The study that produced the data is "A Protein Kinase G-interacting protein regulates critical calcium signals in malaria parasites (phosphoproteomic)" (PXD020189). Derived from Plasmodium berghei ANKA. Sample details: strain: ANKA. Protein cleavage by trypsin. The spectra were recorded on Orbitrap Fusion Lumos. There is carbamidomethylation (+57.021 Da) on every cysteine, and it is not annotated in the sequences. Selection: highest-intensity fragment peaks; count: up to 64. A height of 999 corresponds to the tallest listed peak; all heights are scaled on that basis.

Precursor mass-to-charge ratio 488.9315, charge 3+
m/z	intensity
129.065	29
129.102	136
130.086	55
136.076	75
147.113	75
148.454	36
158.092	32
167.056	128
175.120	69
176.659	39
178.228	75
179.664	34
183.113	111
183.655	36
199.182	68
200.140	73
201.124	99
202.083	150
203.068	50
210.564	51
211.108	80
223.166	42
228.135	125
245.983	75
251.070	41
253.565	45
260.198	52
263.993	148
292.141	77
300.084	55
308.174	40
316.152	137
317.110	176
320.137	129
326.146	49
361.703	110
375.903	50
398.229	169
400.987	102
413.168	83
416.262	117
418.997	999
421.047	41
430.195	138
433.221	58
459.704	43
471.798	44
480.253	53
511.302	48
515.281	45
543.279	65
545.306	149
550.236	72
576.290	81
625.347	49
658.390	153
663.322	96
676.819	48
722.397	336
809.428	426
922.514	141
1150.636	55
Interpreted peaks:
147.113  y1 +K
260.198  y2 +I
511.302  y4 +NH
625.347  y5 +N
722.397  y6 +P
361.703  y6 2+
809.428  y7 +S
922.514  y8 +I
1150.636  y10 +DI
228.135  b2 +IN
430.195  b4 +SD
543.279  b5 +I
129.102  y1-H2O
130.086  y1-NH3
211.108  b2-NH3
413.168  b4-NH3
200.140  a2
515.281  a5
316.152  int SDI
317.110  int NSD
326.146  int PNN
576.290  int PNNHI
Candidate: INSDIISPNNHIK
Estimated confidence: confident
PTMs: none; Elemental formula: C63H105N19O21; Mass error: -0.4 ppm; Bonds covered: 10 of 12; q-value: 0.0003; Organism: Plasmodium berghei; Precursor neutral mass: 1463.773 Da; Order not shown by the fragments: I1-N2, N10-H11